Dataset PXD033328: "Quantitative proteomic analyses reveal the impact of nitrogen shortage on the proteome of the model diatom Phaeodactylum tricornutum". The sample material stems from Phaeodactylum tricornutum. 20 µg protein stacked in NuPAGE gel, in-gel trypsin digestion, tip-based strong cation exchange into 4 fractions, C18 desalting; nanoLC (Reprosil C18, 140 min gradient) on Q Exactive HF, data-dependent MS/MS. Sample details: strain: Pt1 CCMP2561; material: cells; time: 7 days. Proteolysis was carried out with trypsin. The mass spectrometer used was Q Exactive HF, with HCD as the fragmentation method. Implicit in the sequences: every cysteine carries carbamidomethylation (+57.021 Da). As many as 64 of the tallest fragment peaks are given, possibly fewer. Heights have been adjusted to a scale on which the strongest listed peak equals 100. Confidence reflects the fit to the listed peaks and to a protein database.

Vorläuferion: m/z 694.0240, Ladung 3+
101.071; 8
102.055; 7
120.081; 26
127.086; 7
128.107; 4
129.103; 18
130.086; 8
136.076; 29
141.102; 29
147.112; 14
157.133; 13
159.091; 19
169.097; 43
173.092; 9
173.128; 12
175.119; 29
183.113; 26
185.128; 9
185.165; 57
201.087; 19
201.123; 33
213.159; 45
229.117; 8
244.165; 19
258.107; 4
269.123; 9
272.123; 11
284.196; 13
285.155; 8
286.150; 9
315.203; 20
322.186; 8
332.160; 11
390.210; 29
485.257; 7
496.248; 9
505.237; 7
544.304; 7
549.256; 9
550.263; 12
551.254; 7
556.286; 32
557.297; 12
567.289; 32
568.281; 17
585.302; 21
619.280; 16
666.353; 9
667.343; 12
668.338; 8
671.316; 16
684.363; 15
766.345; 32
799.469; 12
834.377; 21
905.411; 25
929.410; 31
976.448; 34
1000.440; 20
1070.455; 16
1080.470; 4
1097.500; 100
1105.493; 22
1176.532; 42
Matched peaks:
1097.50 → y9
169.10 → int. PA
201.12 → a2
567.29 → b5-H2O
766.35 → y6
929.41 → y7
136.08 → imm Y
390.21 → y3
141.10 → int. PA-CO
175.12 → y1
120.08 → imm F
585.30 → b5
1000.44 → y8
568.28 → b5-NH3
619.28 → y5
684.36 → b6
667.34 → b6-NH3
332.16 → int. PAY
549.26 → y9²⁺
286.15 → y2-NH3
666.35 → b6-H2O
496.25 → b4-H2O
101.07 → imm Q
229.12 → b2
285.16 → int. NAV
102.06 → a1
505.24 → y4
1080.47 → y9-NH3
Interpretation: EVK(carb)NAVVTVPAYFNDSQR
Estimated confidence: moderate
Other candidates: (carb)-EVKNAVVTVPAYFNDSQR - very low
Taxon: Phaeodactylum tricornutum
Measured neutral mass: 2079.050 Da